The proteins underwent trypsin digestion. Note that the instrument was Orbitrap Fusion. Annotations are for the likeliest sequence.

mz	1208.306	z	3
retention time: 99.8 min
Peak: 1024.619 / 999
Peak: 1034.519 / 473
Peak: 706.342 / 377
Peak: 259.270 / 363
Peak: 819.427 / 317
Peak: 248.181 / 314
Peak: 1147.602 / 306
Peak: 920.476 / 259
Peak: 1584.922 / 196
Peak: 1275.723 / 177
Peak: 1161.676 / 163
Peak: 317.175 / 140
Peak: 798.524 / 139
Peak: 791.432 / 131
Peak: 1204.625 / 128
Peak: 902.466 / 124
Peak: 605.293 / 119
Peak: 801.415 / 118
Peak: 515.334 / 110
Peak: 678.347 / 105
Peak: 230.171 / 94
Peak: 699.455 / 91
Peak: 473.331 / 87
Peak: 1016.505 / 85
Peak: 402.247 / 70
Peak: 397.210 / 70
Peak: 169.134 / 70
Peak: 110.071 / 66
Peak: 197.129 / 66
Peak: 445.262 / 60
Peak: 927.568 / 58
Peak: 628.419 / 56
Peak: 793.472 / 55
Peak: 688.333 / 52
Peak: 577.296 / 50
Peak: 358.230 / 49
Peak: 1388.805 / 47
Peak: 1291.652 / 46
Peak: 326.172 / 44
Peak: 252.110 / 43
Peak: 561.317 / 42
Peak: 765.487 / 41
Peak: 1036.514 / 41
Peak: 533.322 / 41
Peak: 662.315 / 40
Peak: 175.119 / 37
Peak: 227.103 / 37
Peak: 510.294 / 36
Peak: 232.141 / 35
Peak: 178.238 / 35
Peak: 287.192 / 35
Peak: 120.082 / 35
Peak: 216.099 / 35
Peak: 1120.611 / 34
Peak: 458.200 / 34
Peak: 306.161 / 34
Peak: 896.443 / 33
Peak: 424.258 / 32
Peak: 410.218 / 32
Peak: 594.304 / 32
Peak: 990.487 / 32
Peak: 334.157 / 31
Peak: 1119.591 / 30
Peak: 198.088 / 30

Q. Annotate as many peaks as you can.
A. Imm-H 110.071 | Imm-F 120.082 | PV-CO internal 169.134 | y1 175.119 | PV internal 197.129 | TN-H2O internal 198.088 | TN internal 216.099 | PE internal 227.103 | tag ion 230.171 | y2 232.141 | NH internal 252.110 | b1 287.192 | WF-CO internal 306.161 | PEV internal 326.172 | WF internal 334.157 | b2 358.230 | PEVA internal 397.210 | y4 402.247 | PVIN internal 424.258 | b3 445.262 | PEVAI internal 510.294 | y5 515.334 | PVINH internal 561.317 | a4 577.296 | b4 605.293 | y6 628.419 | a5 678.347 | b5-H2O 688.333 | y7 699.455 | b5 706.342 | a6 791.432 | y8 798.524 | b6-H2O 801.415 | b6 819.427 | b7-H2O 902.466 | b7 920.476 | y9 927.568 | b8-H2O 1016.505 | y10 1024.619 | b8 1034.519 | b9 1147.602 | y11 1161.676 | b10 1204.625 | y12 1275.723 | b11 1291.652 | y13 1388.805 | y15 1584.922

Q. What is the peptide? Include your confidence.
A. [TMT6plex]-GASC[Carbamidomethyl]TITNIGSAGGQWFTPVINHPEVAILGIGR
Estimated probability: 0.99

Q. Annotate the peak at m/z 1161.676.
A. Ion y11 is the peak at m/z 1161.676: the last 11 residues (HPEVAILGIGR), charge 1+.

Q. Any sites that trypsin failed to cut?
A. None were missed.